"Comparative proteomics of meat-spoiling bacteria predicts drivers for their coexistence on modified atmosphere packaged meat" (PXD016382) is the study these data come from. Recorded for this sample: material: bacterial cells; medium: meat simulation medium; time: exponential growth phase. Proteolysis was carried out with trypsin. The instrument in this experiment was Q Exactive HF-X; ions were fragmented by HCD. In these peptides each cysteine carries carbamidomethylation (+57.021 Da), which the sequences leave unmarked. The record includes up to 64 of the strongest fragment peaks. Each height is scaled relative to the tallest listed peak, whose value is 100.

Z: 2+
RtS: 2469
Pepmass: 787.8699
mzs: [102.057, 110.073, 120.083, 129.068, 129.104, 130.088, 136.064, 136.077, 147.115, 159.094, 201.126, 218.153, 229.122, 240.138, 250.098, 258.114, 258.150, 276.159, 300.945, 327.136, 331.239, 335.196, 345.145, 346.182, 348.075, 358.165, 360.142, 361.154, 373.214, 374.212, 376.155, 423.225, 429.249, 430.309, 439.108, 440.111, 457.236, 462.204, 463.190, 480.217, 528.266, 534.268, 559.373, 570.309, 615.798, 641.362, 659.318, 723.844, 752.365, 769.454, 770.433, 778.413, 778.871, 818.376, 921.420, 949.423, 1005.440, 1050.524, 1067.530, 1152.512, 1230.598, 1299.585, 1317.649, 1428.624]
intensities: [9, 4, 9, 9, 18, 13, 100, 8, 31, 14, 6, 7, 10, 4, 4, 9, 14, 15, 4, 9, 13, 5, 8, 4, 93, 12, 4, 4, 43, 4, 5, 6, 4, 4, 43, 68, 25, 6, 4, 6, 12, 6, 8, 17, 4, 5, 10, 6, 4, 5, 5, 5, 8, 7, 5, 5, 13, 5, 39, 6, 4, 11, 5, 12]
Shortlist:
* AGESYPERDFFEK, probability 0.99
Calculated mass: 1573.7049 Da
Mass error: +12.9 ppm
Share of listed intensity explained: 32%
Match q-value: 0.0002
From protein: Gamma-glutamyl-gamma-aminobutyrate hydrolase (BTBSAS_10167, A0A1D2KN93)
Location: 84-96
Assignments:
102.057: imm(E)
120.083: imm(F)
129.068: b2
129.104: y1-H2O
130.088: y1-NH3
136.077: imm(Y)
147.115: y1
258.114: b3
258.150: y2-H2O
276.159: y2
327.136: b4-H2O
345.145: b4
423.225: y3
534.268: y8 2+
615.798: y9 2+
659.318: y10 2+
723.844: y11 2+
778.871: precursor-H2O 2+
1005.440: b9
1067.530: y8
1152.512: b10
1230.598: y9
1299.585: b11
1428.624: b12